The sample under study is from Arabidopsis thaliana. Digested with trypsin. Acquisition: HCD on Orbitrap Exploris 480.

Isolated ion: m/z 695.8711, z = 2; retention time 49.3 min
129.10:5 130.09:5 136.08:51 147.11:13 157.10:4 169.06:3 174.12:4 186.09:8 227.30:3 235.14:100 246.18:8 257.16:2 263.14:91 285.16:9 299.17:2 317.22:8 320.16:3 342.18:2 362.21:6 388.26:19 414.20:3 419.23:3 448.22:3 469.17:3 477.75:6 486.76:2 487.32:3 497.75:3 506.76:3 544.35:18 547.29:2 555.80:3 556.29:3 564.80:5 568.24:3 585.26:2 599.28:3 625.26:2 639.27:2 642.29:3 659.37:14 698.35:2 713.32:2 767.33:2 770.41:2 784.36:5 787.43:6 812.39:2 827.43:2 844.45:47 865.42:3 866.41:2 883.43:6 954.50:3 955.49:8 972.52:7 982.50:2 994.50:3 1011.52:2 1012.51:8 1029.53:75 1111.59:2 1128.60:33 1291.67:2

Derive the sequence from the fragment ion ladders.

Precursor m/z = 695.8711, charge = 2+, neutral mass = 1389.728 Da.

y series, C-terminal end first, starting from the mass of water plus a proton (19.018):
y1 147.11: +128.09 = K
y2 246.18: +99.07 = V
y3 317.22: +71.04 = A
y4 388.26: +71.04 = A
y5 487.32: +99.06 = V
y6 544.35: +57.03 = G
y7 659.37: +115.02 = D
y8 787.43: +128.06 = Q
y9 844.45: +57.02 = G
y10 972.52: +128.07 = Q
y11 1029.53: +57.01 = G
y12 1128.60: +99.07 = V
y13 1291.67: +163.07 = Y
Difference between MH+ and the last y ion: 99.06 = V

Reading the b ions from the N-terminus, with a proton (1.007) as the start:
b2 263.14: +262.13 = perhaps V + Y (order unknown)
b3 362.21: +99.07 = V
b4 419.23: +57.02 = G
b5 547.29: +128.06 = Q

For the matched peptide, VYVGQGQDGVAAVK, the calculated mass is 1389.725 Da.

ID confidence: 99%
Peak identities: a2 at 235.14, b2 at 263.14, y11 at 1029.53, Y immonium at 136.08, y9 at 844.45, y12 at 1128.60, y4 at 388.26, y6 at 544.35, y7 at 659.37, y1 at 147.11, int(VGQ) at 285.16, y10-NH3 at 955.49, y2 at 246.18, y3 at 317.22, int(GQ) at 186.09, y11-NH3 at 1012.51, y10 at 972.52, y8 at 787.43, y10-H2O^2 at 477.75, b3 at 362.21, y1-H2O at 129.10, y1-NH3 at 130.09, y12^2 at 564.80, int(VG) at 157.10, y11-NH3^2 at 506.76, int(YVG) at 320.16, int(YVGQ) at 448.22, y5 at 487.32, y12-NH3^2 at 556.29, b4 at 419.23, y10-H2O at 954.50, y12-H2O^2 at 555.80, y8-NH3 at 770.41, y12-NH3 at 1111.59, y10^2 at 486.76, int(GVAA) at 299.17, y11-H2O at 1011.52, y13 at 1291.67, y9-NH3 at 827.43, b5 at 547.29, int(VGQG) at 342.18